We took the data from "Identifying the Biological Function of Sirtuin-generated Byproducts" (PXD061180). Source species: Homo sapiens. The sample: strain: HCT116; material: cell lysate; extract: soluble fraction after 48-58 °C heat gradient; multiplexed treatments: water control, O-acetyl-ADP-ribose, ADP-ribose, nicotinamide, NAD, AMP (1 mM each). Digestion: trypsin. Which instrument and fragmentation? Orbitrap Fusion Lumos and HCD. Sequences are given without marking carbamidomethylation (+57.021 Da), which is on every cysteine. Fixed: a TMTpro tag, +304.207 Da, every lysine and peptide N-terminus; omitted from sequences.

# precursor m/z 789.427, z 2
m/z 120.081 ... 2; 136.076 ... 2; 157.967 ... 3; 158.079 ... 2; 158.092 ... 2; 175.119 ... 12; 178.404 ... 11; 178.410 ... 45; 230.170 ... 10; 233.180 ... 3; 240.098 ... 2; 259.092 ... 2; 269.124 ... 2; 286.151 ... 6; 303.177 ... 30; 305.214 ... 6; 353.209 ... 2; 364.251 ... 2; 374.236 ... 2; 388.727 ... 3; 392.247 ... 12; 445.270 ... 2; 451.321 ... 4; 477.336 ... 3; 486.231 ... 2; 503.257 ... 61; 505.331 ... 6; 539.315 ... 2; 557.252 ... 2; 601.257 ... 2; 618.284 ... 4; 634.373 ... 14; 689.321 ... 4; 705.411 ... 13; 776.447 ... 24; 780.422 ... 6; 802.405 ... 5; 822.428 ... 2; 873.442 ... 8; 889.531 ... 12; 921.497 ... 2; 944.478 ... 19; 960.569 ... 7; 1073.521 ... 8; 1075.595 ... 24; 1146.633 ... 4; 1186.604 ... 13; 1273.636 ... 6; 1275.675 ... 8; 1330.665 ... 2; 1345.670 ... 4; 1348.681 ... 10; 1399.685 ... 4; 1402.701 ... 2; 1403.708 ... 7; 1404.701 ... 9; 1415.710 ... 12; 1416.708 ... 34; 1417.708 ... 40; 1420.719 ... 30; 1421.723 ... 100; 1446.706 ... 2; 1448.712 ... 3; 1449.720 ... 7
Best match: SLEAAIADAEQR - firm, 99%
Cleavages seen: 11 of 11
Source protein: Keratin, type II cytoskeletal 8 (KRT8, P05787)
Stretches of unproven order: none
Explained peaks: {"y1": 175.119, "y2": 303.177, "y4": 503.257, "y5": 618.284, "y6": 689.321, "y7": 802.405, "y8": 873.442, "y9": 944.478, "y10": 1073.521, "y11": 1186.604, "b1": 392.247, "b2": 505.331, "b3": 634.373, "b4": 705.411, "b5": 776.447, "b6": 889.531, "b7": 960.569, "b8": 1075.595, "b9": 1146.633, "b10": 1275.675, "y1-NH3": 158.092, "y2-NH3": 286.151, "y4-NH3": 486.231, "y5-NH3": 601.257, "a1": 364.251, "a2": 477.336, "parent-H2O++": 780.422, "tag ion": 305.214}